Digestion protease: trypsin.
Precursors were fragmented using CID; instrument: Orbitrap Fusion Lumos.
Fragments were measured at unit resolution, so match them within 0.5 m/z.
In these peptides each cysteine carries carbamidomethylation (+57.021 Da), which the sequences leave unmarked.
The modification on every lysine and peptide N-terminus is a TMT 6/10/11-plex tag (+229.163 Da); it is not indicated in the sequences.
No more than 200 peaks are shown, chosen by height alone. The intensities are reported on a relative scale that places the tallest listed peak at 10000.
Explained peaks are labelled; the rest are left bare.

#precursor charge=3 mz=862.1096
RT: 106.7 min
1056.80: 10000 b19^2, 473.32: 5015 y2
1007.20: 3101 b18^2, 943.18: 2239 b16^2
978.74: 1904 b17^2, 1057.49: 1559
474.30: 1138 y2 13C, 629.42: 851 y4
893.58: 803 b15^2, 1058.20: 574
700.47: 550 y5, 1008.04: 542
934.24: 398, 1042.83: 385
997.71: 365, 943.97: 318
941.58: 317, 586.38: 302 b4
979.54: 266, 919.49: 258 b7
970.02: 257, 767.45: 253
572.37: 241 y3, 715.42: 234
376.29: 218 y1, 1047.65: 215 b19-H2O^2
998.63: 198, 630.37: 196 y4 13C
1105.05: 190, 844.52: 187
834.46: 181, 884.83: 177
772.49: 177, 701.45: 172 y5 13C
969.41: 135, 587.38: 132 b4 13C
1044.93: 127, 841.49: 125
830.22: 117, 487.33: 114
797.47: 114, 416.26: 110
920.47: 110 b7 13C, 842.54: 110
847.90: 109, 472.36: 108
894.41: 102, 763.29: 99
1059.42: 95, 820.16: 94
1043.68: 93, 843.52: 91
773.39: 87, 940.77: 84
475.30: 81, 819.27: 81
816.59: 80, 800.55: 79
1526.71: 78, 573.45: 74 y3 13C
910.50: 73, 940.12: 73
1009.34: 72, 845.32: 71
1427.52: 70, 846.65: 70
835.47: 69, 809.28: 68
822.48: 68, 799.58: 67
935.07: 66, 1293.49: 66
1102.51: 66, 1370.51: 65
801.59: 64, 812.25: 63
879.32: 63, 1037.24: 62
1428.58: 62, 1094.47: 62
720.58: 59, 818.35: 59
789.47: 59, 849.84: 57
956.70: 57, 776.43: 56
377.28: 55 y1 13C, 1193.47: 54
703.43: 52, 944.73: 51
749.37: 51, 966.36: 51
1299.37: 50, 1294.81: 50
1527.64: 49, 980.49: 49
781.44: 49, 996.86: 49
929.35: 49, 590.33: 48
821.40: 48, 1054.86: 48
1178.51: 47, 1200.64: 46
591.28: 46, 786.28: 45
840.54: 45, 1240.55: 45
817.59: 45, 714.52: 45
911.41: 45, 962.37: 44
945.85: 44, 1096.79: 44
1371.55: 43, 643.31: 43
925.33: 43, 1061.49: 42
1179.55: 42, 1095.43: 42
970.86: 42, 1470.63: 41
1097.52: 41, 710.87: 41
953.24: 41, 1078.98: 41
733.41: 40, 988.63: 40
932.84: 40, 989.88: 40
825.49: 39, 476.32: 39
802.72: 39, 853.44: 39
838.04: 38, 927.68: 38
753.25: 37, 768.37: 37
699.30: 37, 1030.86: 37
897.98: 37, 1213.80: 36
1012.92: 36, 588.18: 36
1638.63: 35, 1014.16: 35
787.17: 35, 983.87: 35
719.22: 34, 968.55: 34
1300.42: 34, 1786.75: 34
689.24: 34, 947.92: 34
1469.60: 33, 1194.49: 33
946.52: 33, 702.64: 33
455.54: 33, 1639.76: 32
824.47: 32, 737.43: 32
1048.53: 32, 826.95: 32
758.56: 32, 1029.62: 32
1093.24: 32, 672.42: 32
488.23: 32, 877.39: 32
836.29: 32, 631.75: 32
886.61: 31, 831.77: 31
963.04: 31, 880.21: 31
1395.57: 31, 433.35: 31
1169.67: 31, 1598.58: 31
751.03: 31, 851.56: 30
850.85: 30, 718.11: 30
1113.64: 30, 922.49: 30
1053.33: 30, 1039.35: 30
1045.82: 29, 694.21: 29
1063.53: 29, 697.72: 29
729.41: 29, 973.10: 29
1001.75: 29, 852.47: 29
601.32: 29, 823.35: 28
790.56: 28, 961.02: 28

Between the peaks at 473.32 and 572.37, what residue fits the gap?
It works out to 99.05, which fits valine (V) (residue mass 99.07).

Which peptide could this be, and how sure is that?
SVAVGEFSGDDTEDFVAGVPK
Est. probability: 99%

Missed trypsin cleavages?
None were missed.

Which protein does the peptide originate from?
Integrin alpha-5 (ITGA5, P08648), residues 275 to 295.

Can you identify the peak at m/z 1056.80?
At m/z 1056.80 the ion is b19^2, which denotes the first 19 residues (SVAVGEFSGDDTEDFVAGV), charge 2+.

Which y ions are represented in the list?
y1, y2, y3, y4 and y5.